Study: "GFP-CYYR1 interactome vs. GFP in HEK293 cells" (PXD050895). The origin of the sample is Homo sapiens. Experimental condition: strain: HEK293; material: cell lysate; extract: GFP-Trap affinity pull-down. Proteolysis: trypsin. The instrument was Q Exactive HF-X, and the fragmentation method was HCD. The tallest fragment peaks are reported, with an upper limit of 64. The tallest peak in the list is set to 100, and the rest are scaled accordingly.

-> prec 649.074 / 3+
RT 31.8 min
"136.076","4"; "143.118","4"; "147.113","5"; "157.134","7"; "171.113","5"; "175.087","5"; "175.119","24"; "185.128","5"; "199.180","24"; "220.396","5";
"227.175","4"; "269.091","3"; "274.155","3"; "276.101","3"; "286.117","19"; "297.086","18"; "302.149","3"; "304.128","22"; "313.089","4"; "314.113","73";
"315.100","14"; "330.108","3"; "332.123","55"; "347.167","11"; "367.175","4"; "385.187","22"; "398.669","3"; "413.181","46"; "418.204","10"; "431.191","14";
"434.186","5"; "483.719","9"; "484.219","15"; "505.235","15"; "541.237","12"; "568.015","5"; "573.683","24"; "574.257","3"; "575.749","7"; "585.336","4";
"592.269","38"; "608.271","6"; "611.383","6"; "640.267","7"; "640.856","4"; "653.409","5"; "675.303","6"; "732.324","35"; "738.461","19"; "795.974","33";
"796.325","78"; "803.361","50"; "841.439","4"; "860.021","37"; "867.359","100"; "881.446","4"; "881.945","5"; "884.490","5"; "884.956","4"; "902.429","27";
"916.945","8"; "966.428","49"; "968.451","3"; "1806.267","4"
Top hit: LIKDGLIIRKPVTVHSR (prob. 90%)
Modifications: none; Bonds covered: 6 of 16; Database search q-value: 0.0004; Source protein: Large ribosomal subunit protein eL19 (RPL19, P84098); Taxon: Homo sapiens; Observed mass: 1944.200 Da; Order not shown by the fragments: G5-L6, I7-S16
Annotation: {"175.119": "y1", "653.409": "y11++", "738.461": "y13++", "795.974": "y14++", "860.021": "y15++", "573.683": "y15+++", "611.383": "y16+++", "227.175": "b2", "199.180": "a2"}